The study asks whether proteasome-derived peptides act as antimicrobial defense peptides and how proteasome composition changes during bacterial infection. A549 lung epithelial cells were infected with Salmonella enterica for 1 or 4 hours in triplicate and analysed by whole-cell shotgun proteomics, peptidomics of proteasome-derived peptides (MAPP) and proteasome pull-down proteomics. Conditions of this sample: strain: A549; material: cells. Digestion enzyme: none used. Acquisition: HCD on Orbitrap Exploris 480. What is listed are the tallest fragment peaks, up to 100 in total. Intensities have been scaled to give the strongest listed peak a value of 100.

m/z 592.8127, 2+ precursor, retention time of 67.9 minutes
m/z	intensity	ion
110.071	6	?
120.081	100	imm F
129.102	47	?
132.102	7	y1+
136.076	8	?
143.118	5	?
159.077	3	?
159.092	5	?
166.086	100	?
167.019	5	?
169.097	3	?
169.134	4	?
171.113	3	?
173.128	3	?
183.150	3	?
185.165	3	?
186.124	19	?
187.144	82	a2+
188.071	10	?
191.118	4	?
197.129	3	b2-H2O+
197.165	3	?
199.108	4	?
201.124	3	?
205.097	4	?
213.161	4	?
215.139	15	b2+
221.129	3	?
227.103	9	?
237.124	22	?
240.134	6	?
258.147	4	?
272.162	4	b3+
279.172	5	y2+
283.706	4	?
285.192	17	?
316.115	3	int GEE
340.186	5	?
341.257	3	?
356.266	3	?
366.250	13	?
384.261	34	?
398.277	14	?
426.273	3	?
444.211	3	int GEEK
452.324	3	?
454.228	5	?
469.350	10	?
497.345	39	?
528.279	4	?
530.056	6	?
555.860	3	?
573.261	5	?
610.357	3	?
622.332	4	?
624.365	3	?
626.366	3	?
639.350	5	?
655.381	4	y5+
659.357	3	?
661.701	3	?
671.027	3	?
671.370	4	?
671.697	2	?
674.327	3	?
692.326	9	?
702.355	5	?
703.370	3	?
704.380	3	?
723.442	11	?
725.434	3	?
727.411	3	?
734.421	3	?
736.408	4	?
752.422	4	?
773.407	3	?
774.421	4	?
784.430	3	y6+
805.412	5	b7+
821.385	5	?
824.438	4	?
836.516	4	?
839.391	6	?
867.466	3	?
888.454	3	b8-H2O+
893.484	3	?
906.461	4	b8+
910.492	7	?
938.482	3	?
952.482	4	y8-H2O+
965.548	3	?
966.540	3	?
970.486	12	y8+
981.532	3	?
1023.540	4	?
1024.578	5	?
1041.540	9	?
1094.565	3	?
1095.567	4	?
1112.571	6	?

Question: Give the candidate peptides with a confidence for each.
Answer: TLGEEKFTFI, probability 99%
Apparently also in the isolation window: VGKVIPELNGKLTGMAF (3+), giving y1+ = 166.086 | y2+ = 237.124 | b3+ = 285.192 | b4+ = 384.261 | b5+ = 497.345 | b7+ = 723.442 | y8+ = 824.438 | y9+ = 938.482